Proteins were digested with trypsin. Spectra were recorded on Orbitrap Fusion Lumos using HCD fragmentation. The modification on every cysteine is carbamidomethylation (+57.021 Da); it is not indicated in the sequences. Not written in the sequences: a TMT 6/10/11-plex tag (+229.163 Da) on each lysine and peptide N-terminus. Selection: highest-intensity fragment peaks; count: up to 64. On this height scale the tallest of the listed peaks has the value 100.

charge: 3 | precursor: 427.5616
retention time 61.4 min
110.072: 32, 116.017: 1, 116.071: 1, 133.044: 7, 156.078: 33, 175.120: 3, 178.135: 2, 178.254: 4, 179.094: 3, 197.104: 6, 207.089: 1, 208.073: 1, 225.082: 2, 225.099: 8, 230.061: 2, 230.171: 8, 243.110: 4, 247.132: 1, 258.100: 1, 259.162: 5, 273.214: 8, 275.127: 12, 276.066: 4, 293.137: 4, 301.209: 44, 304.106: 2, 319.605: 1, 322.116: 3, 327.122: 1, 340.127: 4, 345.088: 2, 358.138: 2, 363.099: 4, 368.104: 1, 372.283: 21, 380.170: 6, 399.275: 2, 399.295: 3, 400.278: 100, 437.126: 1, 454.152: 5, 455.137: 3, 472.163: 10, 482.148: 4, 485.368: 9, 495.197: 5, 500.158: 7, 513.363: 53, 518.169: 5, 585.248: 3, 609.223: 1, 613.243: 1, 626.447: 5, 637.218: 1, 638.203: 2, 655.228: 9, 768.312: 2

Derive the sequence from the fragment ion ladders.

Taking the precursor at m/z 427.5616 with its charge of 3+, we get a neutral mass of 1279.663 Da.

y ions read from the C-terminal end; the starting point is water plus a proton (19.018):
y1 156.078: +137.060 = H
y2 293.137: +137.059 = H
y3 380.170: +87.033 = S
y4 495.197: +115.027 = D
y5 655.228: +160.031 = C(+57.02)
y6 768.312: +113.084 = L/I
Last y ion to MH+: 512.36 = unidentified residues

b ladder (N-terminus first), start = proton (1.007):
b1 301.209: +300.202 = A with the terminal +229.16
b2 400.278: +99.069 = V
b3 513.363: +113.085 = L/I
b4 626.447: +113.084 = L/I

Sequence matched: AVIICDSHH (theoretical mass 1279.655 Da). Caveat: nothing in these steps tells L from I.

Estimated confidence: 99%
Matched peaks:
  110.072 imm. H
  133.044 imm. C(cam)
  156.078 y1
  197.104 int(SH-CO)
  207.089 int(SH-H2O)
  225.099 int(SH)
  230.171 whole tag
  273.214 a1
  275.127 y2-H2O
  276.066 int(CD)
  293.137 y2
  301.209 b1
  322.116 int(DSH-H2O)
  340.127 int(DSH)
  345.088 int(CDS-H2O)
  363.099 int(CDS)
  372.283 a2
  380.170 y3
  400.278 b2
  485.368 a3
  495.197 y4
  500.158 int(CDSH)
  513.363 b3
  626.447 b4
  637.218 y5-H2O
  655.228 y5
  768.312 y6